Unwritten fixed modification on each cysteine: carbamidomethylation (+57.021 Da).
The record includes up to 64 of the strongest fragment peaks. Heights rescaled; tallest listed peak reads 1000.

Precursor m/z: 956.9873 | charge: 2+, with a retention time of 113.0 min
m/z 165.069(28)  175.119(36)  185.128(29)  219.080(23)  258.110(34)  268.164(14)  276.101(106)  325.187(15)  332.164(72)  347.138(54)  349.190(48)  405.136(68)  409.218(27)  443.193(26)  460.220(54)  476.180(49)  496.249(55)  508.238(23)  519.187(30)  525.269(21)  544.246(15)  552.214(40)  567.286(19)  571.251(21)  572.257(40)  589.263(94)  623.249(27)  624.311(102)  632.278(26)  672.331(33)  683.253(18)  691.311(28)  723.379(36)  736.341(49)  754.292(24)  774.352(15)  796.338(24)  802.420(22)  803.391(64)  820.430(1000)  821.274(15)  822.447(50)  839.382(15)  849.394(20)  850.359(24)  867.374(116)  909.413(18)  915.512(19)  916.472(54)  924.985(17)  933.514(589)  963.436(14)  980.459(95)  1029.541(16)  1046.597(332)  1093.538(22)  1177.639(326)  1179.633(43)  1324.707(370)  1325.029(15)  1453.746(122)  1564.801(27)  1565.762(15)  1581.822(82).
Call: LAM(ox)QEFMILPVGASSFR (0.99)
Precursor error: +0.7 ppm
Intensity explained: 85%
Observed mass: 1911.960 Da
Assignments:
175.119  y1
185.128  b2
219.080  int(AM(ox))
258.110  int(QE)
268.164  b3-CH4SO
276.101  int(M(ox)Q)
325.187  int(PVGA)
332.164  b3
347.138  int(AM(ox)Q)
409.218  y3
443.193  b4-NH3
460.220  b4
476.180  int(AM(ox)QE)
496.249  y4
525.269  b5-CH4SO
552.214  int(M(ox)QEF)
567.286  y5
571.251  b5-H2O
589.263  b5
624.311  y6
672.331  b6-CH4SO
723.379  y7
736.341  b6
802.420  y8-H2O
820.430  y8
839.382  a7
867.374  b7
915.512  y9-H2O
924.985  parent-CH4SO++
933.514  y9
963.436  b8-NH3
980.459  b8
1029.541  b9-CH4SO
1046.597  y10
1093.538  b9
1177.639  y11
1324.707  y12
1453.746  y13
1564.801  y14-NH3
1581.822  y14

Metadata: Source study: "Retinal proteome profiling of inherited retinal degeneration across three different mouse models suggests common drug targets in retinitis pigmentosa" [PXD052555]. The sample originates from Mus musculus. The sample: material: retina; genotype: wild type; health: healthy; time: postnatal day 38; setting: dark rearing to postnatal day 28, then cyclic light rearing for 9 days; sex: female. Digestion enzyme: trypsin. The fragmentation method was HCD, and the measurements were made on Q Exactive.